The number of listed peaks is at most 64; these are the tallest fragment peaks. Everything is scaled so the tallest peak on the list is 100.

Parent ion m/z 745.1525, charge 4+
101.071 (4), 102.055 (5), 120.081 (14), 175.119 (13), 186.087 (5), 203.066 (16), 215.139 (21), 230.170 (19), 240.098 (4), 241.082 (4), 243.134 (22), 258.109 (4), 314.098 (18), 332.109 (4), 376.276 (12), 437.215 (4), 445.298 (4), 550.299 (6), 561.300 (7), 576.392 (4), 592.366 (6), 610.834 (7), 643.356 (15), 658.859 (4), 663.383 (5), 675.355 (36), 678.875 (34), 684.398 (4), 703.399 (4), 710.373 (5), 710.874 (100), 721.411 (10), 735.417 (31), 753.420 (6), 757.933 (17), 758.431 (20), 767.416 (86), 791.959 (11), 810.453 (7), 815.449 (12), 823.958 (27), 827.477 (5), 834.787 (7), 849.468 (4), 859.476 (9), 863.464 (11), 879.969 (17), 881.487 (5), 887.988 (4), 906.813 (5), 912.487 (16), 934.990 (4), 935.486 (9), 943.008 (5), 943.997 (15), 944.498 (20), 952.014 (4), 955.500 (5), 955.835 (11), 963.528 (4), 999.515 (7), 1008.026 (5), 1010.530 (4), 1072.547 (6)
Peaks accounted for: imm(Q) (101.071), imm(E) (102.055), imm(F) (120.081), y1 (175.119), a2 (215.139), whole tag (230.170), b2 (243.134), y3 (437.215), y4 (550.299), int(FSK(tmt)) (592.366), y5 (663.383), y9^2+ (684.398), int(EFSK(tmt)) (721.411), y10^2+ (757.933), y10^2+ 13C (758.431), y6 (810.453), y11^2+ (815.449), y17^3+ (863.464), y12^2+ (879.969), y7 (881.487), y18^3+ (912.487), y13-18^2+ (934.990), y13-17^2+ (935.486), y13^2+ (943.997), y13^2+ 13C (944.498), y19^3+ (955.500), y19^3+ 13C (955.835), b6 (963.528), y14-17^2+ (999.515), y14^2+ (1008.026), y8 (1010.530), y15^2+ (1072.547)
Peptide candidates:
#1 IEFSK(tmt)EQQEDFK(tmt)EAFLLFDR | 0.99
Elemental formula: C132[13C]8H211N29[15N]2O40; Precursor mass error: +5.7 ppm; Bond coverage: 17 of 19; Protein match: Myosin light chain 1/3, skeletal muscle isoform (Myl1, P05977); Order not shown by the fragments: S4-K5, F18-D19

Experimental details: The sample was taken from Mus musculus. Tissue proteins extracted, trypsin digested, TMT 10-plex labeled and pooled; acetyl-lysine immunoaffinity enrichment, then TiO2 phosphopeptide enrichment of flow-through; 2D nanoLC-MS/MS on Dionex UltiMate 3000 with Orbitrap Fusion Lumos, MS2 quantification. Sample conditions: strain: C57BL/6J; material: quadriceps muscle; extract: TiO2 phosphopeptide enrichment (acetyl-lysine flow-through); sex: male; mixed groups: young, aged, aged + Corylin, pooled reference. The proteins underwent trypsin digestion. Analysis was carried out on Orbitrap Fusion Lumos.